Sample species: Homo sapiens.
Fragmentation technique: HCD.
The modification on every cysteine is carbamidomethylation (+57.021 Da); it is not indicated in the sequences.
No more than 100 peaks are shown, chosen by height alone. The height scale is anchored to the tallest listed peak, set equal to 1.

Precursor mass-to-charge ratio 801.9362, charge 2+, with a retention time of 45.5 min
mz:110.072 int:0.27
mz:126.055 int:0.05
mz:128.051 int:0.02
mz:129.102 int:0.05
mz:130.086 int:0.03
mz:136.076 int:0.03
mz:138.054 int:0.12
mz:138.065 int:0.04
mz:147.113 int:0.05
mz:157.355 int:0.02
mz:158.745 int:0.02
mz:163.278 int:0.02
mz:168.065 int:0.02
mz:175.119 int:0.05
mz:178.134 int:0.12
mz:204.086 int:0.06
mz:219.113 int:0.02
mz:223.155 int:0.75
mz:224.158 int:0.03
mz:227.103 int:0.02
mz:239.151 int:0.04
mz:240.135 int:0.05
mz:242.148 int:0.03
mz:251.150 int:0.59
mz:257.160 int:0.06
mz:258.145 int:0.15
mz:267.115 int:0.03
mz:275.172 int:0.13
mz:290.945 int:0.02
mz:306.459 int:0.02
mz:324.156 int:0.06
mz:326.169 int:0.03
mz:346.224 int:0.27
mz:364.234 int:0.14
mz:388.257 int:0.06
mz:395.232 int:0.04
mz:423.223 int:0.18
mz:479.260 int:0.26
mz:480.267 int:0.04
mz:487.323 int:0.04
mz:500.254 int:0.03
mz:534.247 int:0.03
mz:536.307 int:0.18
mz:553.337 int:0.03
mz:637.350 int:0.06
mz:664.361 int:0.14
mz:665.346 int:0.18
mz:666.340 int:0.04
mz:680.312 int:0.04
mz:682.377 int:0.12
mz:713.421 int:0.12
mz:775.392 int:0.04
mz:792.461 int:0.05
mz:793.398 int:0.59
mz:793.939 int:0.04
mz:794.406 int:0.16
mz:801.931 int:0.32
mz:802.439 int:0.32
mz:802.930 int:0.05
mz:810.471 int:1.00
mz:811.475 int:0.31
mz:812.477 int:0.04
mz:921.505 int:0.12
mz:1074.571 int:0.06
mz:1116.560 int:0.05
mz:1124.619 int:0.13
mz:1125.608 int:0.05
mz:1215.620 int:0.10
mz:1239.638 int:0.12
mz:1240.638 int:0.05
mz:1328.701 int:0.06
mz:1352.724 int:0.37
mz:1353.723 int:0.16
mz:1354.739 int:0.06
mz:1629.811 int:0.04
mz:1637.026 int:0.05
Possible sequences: {"HILDWQPPEVIQK": "secure, 99%"}
Mods: none | Protein: SEC14-like protein 3 (SEC14L3, Q9UDX4) | Taxon: Homo sapiens | Measured neutral mass: 1601.858 Da | Residues the ladder does not order: H1-I2, P8-E9
Annotated peaks: H immonium (110.072); y1-H2O (129.102); y1-NH3 (130.086); y1 (147.113); a2 (223.155); a2 isotope (224.158); internal PE (227.103); internal IQ (242.148); b2 (251.150); y2-H2O (257.160); y2-NH3 (258.145); y2 (275.172); internal PPE (324.156); internal PEV (326.169); b3-H2O (346.224); b3 (364.234); y3 (388.257); internal PPEV (423.223); b4 (479.260); b4 isotope (480.267); y4 (487.323); internal PPEVI (536.307); a5 (637.350); b5 (665.346); y6 (713.421); b6-H2O (775.392); y7-H2O (792.461); b6 (793.398); b6 isotope (794.406); y7 (810.471); y7 isotope (811.475); y7 2nd isotope (812.477); y8-NH3 (921.505); b9 (1116.560); y9 (1124.619); b10 (1215.620); y10 (1239.638); y10 isotope (1240.638); b11 (1328.701); y11 (1352.724); y11 isotope (1353.723)